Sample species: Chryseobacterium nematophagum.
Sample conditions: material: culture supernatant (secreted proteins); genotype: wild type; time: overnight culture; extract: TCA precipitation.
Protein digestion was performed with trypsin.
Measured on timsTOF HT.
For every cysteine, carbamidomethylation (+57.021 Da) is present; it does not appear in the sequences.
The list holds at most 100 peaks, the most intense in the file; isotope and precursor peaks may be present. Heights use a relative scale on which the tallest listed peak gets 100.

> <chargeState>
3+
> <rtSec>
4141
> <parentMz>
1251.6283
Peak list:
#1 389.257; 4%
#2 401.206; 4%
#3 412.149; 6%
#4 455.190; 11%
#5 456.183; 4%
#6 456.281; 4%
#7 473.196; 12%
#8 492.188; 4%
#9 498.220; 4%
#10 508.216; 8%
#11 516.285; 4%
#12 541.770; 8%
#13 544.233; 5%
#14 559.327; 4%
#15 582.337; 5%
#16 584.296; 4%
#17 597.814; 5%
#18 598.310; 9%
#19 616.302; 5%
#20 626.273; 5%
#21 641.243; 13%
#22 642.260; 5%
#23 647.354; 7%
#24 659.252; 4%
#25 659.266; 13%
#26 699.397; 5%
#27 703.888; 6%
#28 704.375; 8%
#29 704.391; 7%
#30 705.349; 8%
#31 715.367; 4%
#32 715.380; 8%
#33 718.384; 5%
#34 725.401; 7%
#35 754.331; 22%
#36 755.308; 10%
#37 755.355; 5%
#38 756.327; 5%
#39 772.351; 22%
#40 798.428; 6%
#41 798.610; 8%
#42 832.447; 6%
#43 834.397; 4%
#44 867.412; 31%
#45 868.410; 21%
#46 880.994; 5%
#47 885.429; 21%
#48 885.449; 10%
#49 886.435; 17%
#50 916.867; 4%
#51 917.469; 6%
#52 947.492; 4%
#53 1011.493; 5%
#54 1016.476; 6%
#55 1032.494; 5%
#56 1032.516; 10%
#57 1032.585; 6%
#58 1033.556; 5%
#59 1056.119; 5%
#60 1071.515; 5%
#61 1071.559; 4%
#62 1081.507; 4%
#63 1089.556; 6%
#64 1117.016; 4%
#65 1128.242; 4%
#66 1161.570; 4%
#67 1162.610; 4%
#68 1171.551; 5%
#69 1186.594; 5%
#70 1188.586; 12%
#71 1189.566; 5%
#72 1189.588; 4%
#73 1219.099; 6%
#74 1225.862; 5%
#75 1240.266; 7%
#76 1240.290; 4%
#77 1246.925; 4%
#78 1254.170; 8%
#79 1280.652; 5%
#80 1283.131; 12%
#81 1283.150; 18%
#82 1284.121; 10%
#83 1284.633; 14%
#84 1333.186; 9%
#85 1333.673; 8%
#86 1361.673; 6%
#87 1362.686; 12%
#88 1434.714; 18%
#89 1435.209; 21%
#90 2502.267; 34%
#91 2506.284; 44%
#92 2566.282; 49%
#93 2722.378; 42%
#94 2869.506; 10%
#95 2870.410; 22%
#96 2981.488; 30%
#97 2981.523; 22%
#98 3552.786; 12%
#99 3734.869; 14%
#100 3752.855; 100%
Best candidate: EAGNTADIIFGVGADEELGDSVSVLVIATGFSNDNKK
Confidence in the match: 90%
Chemical formula: C162H258N42O60 | Monoisotopic mass: 3751.8428 Da | Precursor error: +5.4 ppm | Cleavages seen: 17 of 36 | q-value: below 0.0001 | Source protein: Cell division protein FtsZ (ftsZ, A0A3M7TC26) | Observed mass: 3751.863 Da
Annotated peaks:
389.26  y3+
455.19  b5-H2O+
473.20  b5+
544.23  b6+
597.81  y11++
641.24  b7-H2O+
647.35  y12++
659.27  b7+
703.89  y13++
704.39  y13++ isotope
705.35  y6+
754.33  b8-H2O+
755.31  b8-NH3+
772.35  b8+
834.40  y7-H2O+
867.41  b9-H2O+
868.41  b9-H2O+ isotope
880.99  y17-H2O++
885.43  b9+
886.44  b9+ isotope
947.49  y18++
1032.49  b10+
1071.52  b11-H2O+
1081.51  y10+
1161.57  y22++
1171.55  b12-NH3+
1188.59  b12+
1189.59  b12+ isotope
1219.10  y23++
1283.13  y25++
1434.71  y28++
1435.21  y28++ isotope
2981.52  y29+
3552.79  y35+
3752.86  prec+